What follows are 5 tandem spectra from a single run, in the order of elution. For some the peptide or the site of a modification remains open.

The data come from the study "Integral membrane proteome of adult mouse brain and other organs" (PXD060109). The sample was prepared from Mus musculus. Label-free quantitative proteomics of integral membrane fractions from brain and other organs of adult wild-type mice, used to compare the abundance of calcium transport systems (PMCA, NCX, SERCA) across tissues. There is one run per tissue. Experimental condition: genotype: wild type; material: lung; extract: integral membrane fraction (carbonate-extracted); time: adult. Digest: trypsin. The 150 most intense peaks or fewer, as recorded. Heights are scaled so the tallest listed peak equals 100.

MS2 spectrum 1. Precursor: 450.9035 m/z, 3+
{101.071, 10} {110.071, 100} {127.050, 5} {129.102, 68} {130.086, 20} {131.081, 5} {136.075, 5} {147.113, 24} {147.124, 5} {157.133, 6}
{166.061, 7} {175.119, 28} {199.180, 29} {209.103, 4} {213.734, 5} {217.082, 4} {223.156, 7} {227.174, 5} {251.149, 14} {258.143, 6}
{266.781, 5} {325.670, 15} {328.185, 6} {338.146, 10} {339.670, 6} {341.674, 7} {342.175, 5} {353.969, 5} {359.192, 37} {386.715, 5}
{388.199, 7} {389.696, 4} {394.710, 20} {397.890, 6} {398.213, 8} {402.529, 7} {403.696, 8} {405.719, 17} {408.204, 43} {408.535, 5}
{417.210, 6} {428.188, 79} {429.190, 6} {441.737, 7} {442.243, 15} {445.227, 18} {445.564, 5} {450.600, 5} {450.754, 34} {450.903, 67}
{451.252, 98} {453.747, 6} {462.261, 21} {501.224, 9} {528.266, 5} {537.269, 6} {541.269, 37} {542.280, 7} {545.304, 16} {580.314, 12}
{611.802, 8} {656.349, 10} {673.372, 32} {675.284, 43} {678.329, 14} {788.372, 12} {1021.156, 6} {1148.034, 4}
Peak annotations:
101.071,imm. Q
110.071,imm. H
129.102,y(1)-H2O
130.086,y(1)-NH3
147.113,y(1)
223.156,int. LH-CO
251.149,int. LH
339.670,b(5) 2+
403.696,b(6) 2+
405.719,y(6) 2+
428.188,b(3)
429.190,b(3) isotope
445.227,precursor-NH3 3+
445.564,precursor-NH3 3+ isotope
450.903,precursor 3+
453.747,y(7)-NH3 2+
462.261,y(7) 2+
541.269,b(4)
656.349,y(5)-NH3
673.372,y(5)
678.329,b(5)
788.372,b(6)-H2O
Proposed sequence: (+27.99)-RQDLHQQNRK (80%)

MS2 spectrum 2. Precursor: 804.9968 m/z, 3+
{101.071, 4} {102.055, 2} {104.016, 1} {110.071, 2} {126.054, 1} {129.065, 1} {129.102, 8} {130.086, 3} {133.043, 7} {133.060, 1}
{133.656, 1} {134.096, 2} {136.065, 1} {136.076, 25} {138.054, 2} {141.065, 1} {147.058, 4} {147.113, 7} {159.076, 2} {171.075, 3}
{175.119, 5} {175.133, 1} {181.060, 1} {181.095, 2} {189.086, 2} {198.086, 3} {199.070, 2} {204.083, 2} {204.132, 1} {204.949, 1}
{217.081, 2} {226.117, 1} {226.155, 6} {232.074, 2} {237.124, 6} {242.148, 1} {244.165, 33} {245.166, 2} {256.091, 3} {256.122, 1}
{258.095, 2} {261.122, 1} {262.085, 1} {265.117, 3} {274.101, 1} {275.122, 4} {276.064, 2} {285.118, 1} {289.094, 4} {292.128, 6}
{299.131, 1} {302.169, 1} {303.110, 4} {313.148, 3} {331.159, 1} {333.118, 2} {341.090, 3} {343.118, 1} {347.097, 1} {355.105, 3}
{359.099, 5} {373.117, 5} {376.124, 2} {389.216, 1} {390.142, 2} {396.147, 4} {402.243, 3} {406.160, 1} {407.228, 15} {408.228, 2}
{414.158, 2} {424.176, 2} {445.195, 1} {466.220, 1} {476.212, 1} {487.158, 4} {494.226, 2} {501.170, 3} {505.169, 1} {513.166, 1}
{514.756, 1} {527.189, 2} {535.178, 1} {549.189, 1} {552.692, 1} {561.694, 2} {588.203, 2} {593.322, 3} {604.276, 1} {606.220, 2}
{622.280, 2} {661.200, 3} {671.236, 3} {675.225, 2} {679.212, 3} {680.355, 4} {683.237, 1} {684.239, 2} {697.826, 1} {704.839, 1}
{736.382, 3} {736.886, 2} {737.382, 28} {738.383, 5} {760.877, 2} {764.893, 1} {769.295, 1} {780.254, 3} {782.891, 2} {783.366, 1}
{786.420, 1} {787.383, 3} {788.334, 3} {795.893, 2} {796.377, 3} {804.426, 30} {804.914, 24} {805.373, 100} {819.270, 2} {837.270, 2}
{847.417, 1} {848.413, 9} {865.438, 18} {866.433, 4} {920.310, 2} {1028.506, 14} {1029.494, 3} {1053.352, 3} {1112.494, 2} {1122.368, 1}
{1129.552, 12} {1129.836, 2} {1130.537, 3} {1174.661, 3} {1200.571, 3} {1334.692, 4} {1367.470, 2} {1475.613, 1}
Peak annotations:
101.071,imm. Q
102.055,a(1)
129.102,y(1)-H2O
130.086,y(1)-NH3
133.043,imm. C(cam)
136.076,imm. Y
141.065,int. TG-H2O
147.113,y(1)
159.076,int. TG
189.086,a(2)
199.070,b(2)-H2O
217.081,b(2)
226.155,y(2)-H2O
232.074,int. C(+57.02)A
237.124,int. TY-CO
244.165,y(2)
245.166,y(2) isotope
256.091,int. GTD-H2O
261.122,int. YP
265.117,int. TY
274.101,int. GTD
276.064,int. DC(+57.02)
289.094,int. C(+57.02)Q
292.128,int. YQ
303.110,int. QC(+71.04)
331.159,int. GSSV
359.099,b(3)-H2O
376.124,int. SC(+57.02)Q
389.216,y(3)-H2O
407.228,y(3)
408.228,y(3) isotope
487.158,b(4)-H2O
505.169,b(4)
514.756,y(9) 2+
593.322,y(5)
661.200,b(5)-H2O
679.212,b(5)
680.355,y(6)
737.382,y(7)
738.383,y(7) isotope
780.254,b(6)
819.270,b(7)-H2O
837.270,b(7)
847.417,y(8)-H2O
848.413,y(8)-NH3
865.438,y(8)
866.433,y(8) isotope
920.310,b(8)-H2O
1028.506,y(9)
1053.352,b(9)
1129.552,y(10)
1200.571,y(11)
1367.470,b(12)-H2O
1475.613,y(13)
Proposed sequence: ESC(+57.02)QC(+71.04)TGTDC(+57.02)ATYQGSSVYPK (90%)
Molecular formula: C97H149N27O39S3
Source protein: Tetraspanin-8 (Tspan8, Q8R3G9)
Protein positions: 170-190
Residues whose order the peaks leave open: E1-S2, C3-Q4, S17-V18

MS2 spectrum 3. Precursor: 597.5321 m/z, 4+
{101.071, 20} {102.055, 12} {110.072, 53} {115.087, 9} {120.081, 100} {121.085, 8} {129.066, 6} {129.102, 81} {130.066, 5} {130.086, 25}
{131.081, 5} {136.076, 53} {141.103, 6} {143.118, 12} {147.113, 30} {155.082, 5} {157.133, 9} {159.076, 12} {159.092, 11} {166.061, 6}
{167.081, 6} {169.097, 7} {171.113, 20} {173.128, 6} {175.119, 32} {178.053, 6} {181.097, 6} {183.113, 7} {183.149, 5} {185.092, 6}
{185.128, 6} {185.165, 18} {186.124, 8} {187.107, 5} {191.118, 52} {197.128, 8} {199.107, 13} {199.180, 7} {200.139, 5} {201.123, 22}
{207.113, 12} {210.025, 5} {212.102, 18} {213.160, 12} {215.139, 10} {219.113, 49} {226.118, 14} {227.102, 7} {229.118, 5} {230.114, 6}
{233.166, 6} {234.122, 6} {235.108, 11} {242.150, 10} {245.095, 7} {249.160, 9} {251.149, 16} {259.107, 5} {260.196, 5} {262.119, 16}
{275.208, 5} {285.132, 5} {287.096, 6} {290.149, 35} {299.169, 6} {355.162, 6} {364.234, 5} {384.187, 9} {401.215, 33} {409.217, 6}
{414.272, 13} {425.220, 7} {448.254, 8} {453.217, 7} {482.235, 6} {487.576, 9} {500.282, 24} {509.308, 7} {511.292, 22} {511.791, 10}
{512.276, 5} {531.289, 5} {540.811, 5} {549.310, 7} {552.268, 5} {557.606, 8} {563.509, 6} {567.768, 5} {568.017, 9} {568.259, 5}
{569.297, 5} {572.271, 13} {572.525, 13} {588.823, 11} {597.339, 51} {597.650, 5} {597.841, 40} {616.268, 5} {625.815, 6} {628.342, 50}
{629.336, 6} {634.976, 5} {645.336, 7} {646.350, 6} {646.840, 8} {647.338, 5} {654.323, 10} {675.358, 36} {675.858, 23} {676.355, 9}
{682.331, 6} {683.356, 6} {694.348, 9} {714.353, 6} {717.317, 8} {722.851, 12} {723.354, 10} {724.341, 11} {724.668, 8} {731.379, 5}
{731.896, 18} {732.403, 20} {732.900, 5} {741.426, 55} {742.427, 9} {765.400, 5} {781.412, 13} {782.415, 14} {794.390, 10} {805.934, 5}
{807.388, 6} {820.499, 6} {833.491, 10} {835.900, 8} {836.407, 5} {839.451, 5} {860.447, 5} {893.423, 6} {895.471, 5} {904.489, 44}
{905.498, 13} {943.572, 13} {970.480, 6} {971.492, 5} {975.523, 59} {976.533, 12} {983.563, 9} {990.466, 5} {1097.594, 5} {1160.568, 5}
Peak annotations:
101.071,imm. Q
102.055,imm. E
110.072,imm. H
120.081,imm. F
121.085,imm. F isotope
129.102,y(1)-H2O
130.086,y(1)-NH3
147.113,y(1)
171.113,a(2)
181.097,b(2)-H2O
199.107,b(2)
275.208,y(2)
299.169,a(3)
355.162,int. PQE
409.217,y(6) 2+
482.235,y(11) 3+
509.308,y(4)
557.606,y(13) 3+
572.271,y(9)-NH3 2+
616.268,int. PQEFN
654.323,y(10) 2+
717.317,b(6)
722.851,y(11) 2+
723.354,y(11) 2+ isotope
835.900,y(13) 2+
836.407,y(13) 2+ isotope
1160.568,y(9)
Proposed sequence: TPQEFNPEHFLDDNH(+57.02)SFKK (30%)

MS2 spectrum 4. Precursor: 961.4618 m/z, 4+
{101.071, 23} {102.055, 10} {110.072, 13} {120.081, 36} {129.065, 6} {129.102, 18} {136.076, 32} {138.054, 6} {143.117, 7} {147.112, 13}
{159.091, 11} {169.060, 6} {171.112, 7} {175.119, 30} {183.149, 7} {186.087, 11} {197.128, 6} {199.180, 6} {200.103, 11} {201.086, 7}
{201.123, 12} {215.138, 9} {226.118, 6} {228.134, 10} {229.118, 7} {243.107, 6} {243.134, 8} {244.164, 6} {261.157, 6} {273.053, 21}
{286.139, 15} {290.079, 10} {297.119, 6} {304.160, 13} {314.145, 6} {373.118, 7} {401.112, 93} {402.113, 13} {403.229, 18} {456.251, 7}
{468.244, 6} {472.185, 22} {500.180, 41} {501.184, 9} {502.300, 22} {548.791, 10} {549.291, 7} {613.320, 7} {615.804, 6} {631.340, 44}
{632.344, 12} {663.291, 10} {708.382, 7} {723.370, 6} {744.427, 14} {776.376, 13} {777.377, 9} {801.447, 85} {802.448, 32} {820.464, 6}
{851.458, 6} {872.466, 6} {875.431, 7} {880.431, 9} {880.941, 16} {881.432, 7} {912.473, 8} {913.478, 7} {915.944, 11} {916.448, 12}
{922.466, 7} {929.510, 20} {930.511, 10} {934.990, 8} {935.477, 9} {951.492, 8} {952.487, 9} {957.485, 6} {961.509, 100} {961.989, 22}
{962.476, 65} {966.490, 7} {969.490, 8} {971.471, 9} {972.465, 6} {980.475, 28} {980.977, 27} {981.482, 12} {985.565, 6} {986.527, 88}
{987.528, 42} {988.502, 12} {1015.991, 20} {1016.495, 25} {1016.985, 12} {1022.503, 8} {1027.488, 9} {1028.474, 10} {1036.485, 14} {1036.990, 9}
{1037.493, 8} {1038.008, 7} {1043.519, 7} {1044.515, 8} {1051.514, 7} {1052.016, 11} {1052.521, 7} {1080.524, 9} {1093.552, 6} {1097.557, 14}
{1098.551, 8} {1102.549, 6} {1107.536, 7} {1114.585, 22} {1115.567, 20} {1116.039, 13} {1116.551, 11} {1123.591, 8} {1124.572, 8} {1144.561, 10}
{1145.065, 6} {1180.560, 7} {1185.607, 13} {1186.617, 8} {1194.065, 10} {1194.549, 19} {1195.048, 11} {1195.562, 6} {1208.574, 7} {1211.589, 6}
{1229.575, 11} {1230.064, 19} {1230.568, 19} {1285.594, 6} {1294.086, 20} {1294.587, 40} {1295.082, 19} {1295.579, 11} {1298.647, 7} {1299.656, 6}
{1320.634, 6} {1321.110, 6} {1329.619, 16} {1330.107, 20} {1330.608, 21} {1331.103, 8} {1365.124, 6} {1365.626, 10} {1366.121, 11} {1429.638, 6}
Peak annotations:
101.071,imm. Q
102.055,imm. E
110.072,imm. H
120.081,imm. F
136.076,imm. Y
143.117,int. GL-CO
159.091,imm. W
171.112,int. GL
175.119,y(1)
186.087,int. QG
197.128,int. LT-H2O
200.103,int. AQ
201.086,int. EA
201.123,int. LD-CO
215.138,int. LT
226.118,int. QP
228.134,int. QV
229.118,int. LD
243.107,int. GQG
243.134,int. LE
273.053,b(2)
304.160,y(2)
314.145,int. QGQ
373.118,a(3)
401.112,b(3)
402.113,b(3) isotope
403.229,y(3)
456.251,y(8)-H2O 2+
472.185,a(4)
500.180,b(4)
501.184,b(4) isotope
502.300,y(4)
548.791,y(10)-H2O 2+
549.291,y(10)-H2O 2+ isotope
631.340,y(5)
632.344,y(5) isotope
744.427,y(6)
801.447,y(7)
802.448,y(7) isotope
912.473,y(8)-NH3
913.478,y(8)-NH3 isotope
929.510,y(8)
930.511,y(8) isotope
986.527,y(9)
987.528,y(9) isotope
1027.488,b(17)-H2O 2+
1036.485,b(17) 2+
1036.990,b(17) 2+ isotope
1037.493,b(17) 2+ 2nd isotope
1097.557,y(10)-NH3
1114.585,y(10)
1180.560,b(31) 3+
1229.575,b(20) 2+
1294.086,b(21) 2+
1294.587,b(21) 2+ isotope
1295.082,b(21) 2+ 2nd isotope
1295.579,b(21) 2+ 3rd isotope
1365.124,b(23) 2+
1365.626,b(23) 2+ isotope
1366.121,b(23) 2+ 2nd isotope
Proposed sequence: C(+39.99)EQVQPGYFRPFLDHLTWEAEAAQGQGLEVVER (75%)

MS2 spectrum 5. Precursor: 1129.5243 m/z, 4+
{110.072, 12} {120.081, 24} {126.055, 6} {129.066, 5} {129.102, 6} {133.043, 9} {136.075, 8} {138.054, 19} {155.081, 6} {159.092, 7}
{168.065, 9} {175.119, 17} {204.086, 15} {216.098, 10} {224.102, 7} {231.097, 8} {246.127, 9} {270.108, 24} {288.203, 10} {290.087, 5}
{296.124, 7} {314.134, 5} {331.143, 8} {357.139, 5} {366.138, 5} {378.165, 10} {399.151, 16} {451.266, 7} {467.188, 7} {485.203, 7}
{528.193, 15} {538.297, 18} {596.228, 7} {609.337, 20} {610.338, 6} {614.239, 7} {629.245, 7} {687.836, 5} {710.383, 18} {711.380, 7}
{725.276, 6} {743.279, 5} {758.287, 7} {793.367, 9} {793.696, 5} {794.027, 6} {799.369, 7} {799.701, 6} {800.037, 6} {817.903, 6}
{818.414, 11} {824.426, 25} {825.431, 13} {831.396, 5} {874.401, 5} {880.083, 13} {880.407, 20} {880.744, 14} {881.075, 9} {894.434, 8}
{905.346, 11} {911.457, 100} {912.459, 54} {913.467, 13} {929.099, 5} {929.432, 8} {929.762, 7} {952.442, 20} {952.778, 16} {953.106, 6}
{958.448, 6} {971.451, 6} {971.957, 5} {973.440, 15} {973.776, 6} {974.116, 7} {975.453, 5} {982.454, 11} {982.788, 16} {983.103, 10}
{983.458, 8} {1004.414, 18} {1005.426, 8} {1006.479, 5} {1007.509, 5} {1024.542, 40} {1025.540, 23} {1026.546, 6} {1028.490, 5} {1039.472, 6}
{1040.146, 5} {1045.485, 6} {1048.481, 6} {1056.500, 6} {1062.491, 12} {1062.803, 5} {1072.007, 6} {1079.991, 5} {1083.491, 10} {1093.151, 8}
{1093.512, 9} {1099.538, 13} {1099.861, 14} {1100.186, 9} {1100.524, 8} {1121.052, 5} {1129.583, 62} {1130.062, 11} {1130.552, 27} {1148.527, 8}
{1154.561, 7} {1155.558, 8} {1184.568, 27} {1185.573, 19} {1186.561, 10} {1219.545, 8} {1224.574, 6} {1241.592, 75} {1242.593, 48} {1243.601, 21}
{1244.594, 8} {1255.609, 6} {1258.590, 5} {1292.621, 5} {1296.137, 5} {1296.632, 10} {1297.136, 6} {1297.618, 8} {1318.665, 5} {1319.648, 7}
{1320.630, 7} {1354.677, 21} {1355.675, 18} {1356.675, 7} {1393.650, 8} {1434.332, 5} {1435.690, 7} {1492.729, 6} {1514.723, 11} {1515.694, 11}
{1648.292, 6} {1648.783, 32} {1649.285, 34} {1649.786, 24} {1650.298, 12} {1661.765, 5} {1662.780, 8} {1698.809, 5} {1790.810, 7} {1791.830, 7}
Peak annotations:
110.072,imm. H
120.081,imm. F
129.066,b(2)
133.043,imm. C(cam)
136.075,imm. Y
155.081,int. PG
175.119,y(1)
216.098,b(3)
231.097,int. ET
270.108,int. PGD
288.203,y(2)
296.124,int. PSE-H2O
314.134,int. PSE
331.143,int. C(+57.02)LG
357.139,int. SPGD
378.165,int. TEF
399.151,int. PGDE
451.266,y(3)
467.188,b(6)-H2O
485.203,b(6)
528.193,int. PGDEE
538.297,y(4)
596.228,b(7)-H2O
609.337,y(5)
610.338,y(5) isotope
614.239,b(7)
629.245,int. PGDEET
710.383,y(6)
711.380,y(6) isotope
725.276,b(8)-H2O
743.279,b(8)
824.426,y(7)
825.431,y(7) isotope
831.396,y(14) 2+
894.434,y(8)-NH3
911.457,y(8)
912.459,y(8) isotope
913.467,y(8) 2nd isotope
952.442,y(16) 2+
1007.509,y(9)-NH3
1024.542,y(9)
1025.540,y(9) isotope
1026.546,y(9) 2nd isotope
1062.491,y(18)-H2O 2+
1154.561,y(20)-H2O 2+
1184.568,y(10)
1185.573,y(10) isotope
1224.574,y(11)-NH3
1241.592,y(11)
1242.593,y(11) isotope
1243.601,y(11) 2nd isotope
1244.594,y(11) 3rd isotope
1296.137,y(22) 2+
1296.632,y(22) 2+ isotope
1297.136,y(22) 2+ 2nd isotope
1354.677,y(12)
1355.675,y(12) isotope
1356.675,y(12) 2nd isotope
1514.723,y(13)
1648.292,y(28) 2+
1648.783,y(28) 2+ isotope
1649.285,y(28) 2+ 2nd isotope
1649.786,y(28) 2+ 3rd isotope
1661.765,y(14)
1662.780,y(14) isotope
1790.810,y(15)
Proposed sequence: AGSPGDEETEFVPSEIFMHQAIHTIEFC(+57.02)LGC(+57.02)ISNTASYLR with an M+1 precursor (85%)
Molecular formula: C197H297N51O65S3
Source protein: V-type proton ATPase subunit a (Tcirg1, Q91W06)
Protein positions: 701-740
Residues whose order the peaks leave open: A1-G2, P4-D6, T9-V12, P13-M18, H19-T24